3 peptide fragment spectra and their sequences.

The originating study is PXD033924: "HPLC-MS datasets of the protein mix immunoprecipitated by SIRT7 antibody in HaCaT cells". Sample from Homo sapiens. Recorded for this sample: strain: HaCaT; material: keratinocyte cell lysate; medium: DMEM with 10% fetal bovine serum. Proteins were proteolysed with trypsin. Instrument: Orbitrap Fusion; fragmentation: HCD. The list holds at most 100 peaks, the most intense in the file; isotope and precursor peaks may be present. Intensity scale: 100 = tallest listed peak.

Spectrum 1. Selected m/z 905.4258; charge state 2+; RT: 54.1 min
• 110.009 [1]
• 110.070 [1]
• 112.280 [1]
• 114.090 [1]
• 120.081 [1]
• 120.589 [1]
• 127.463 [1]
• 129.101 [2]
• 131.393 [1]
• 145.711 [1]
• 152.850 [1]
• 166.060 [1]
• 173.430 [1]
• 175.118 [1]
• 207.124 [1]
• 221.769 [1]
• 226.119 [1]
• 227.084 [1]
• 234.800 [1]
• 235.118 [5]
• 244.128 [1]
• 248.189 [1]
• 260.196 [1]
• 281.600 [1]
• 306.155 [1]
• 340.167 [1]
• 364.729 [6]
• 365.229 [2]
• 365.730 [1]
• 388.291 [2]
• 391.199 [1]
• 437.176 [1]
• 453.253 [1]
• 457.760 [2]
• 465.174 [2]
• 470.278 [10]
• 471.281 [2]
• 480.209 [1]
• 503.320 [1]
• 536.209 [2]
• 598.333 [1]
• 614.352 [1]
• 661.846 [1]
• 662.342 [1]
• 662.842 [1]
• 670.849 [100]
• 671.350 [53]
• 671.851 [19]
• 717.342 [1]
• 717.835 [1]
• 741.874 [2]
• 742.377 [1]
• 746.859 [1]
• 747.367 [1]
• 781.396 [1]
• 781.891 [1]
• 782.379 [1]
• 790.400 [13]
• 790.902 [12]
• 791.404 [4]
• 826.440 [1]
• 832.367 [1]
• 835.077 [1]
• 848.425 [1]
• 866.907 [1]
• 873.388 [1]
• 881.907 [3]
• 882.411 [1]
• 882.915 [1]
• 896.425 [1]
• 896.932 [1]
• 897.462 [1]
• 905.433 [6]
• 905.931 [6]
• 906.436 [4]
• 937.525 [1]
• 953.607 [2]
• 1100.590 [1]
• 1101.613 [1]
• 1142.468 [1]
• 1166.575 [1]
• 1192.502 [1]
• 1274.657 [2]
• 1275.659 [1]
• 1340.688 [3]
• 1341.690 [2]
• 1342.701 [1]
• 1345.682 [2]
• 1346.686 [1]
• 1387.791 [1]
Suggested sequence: DDPHAC[+71.0371]YSTVFDKLK
Conf.: very likely
Fragment ions:
260.196: y(2)
388.291: y(3)
503.320: y(4)
1100.590: y(9)
1274.657: y(10)
1345.682: y(11)
741.874: y(12)^2+
790.400: y(13)^2+
465.174: b(4)
536.209: b(5)
832.367: b(14)^2+
129.101: y(1)-H2O
781.396: y(13)-H2O^2+
1142.468: b(10)-H2O
437.176: a(4)
896.425: precursor-H2O^2+
905.433: precursor^2+
110.070: immonium H
120.081: immonium F
742.377: y(12)^2+ isotope
781.891: y(13)-H2O^2+ isotope
790.902: y(13)^2+ isotope
791.404: y(13)^2+ 2nd isotope
896.932: precursor-H2O^2+ isotope
905.931: precursor^2+ isotope
906.436: precursor^2+ 2nd isotope
1275.659: y(10) isotope
1346.686: y(11) isotope

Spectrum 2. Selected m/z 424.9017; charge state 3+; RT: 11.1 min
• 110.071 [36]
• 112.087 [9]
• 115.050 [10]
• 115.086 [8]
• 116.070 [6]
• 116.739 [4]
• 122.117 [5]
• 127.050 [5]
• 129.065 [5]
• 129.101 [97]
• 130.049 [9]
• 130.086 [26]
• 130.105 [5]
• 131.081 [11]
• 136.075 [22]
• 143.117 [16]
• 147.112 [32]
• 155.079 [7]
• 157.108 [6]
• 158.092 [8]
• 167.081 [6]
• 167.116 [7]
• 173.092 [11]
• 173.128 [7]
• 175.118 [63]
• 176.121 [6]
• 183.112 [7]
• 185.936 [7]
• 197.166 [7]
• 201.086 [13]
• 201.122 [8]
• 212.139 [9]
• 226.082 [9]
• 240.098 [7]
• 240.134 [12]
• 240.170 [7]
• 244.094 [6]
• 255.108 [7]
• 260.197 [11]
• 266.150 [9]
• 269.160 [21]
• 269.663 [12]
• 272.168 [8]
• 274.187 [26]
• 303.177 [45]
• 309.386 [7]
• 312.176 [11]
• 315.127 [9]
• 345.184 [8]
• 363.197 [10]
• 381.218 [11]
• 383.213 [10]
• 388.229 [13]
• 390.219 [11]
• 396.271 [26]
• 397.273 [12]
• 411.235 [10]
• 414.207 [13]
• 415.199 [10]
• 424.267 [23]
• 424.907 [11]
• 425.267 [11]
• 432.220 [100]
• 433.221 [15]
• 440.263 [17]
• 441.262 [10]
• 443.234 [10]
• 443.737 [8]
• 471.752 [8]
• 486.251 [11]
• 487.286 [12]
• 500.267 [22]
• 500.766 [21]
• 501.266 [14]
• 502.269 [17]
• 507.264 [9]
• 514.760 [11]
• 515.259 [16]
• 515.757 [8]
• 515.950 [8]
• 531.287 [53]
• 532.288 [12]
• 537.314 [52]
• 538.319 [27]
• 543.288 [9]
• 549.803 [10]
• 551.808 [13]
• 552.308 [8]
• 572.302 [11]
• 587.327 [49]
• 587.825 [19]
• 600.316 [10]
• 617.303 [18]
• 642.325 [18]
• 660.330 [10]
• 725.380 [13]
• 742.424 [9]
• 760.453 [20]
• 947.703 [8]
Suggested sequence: KKLENEVEQR
Conf.: near certain
Fragment ions:
175.118: y(1)
303.177: y(2)
432.220: y(3)
531.287: y(4)
266.150: y(4)^2+
660.330: y(5)
129.101: b(2)^2+
157.108: y(1)-H2O
158.092: y(1)-NH3
414.207: y(3)-H2O
642.325: y(5)-H2O
240.170: b(2)-NH3
725.380: b(6)-NH3
363.197: b(6)-NH3^2+
112.087: immonium R-NH3
176.121: y(1) isotope
433.221: y(3) isotope
532.288: y(4) isotope

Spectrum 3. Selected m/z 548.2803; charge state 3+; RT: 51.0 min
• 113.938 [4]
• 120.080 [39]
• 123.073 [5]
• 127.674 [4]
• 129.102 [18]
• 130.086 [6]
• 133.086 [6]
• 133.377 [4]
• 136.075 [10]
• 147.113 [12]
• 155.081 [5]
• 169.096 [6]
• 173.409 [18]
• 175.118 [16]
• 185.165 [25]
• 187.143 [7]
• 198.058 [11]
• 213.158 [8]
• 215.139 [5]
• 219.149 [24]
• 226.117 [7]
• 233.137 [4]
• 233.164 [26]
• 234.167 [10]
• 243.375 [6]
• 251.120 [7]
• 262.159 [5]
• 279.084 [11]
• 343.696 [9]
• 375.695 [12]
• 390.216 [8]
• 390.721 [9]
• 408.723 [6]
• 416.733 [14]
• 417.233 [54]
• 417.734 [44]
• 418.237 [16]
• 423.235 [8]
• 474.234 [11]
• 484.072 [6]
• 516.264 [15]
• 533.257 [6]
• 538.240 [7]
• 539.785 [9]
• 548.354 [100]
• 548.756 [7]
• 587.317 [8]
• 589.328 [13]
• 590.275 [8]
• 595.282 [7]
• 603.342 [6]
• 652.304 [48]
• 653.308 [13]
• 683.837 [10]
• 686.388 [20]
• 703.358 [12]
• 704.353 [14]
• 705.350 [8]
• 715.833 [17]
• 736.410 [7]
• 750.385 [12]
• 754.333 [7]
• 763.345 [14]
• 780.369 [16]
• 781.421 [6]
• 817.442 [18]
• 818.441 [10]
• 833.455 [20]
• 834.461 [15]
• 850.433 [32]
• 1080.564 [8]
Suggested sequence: VIKDFM[Oxidation]IQGGDFTR
Conf.: near certain
Fragment ions:
175.118: y(1)
423.235: y(3)
595.282: y(5)
652.304: y(6)
780.369: y(7)
715.833: y(12)^2+
213.158: b(2)
603.342: b(5)
750.385: b(6)
375.695: b(6)^2+
763.345: y(7)-NH3
683.837: y(12)-CH4SO^2+
686.388: b(6)-CH4SO
516.264: b(9)-NH3^2+
185.165: a(2)
120.080: immonium F
653.308: y(6) isotope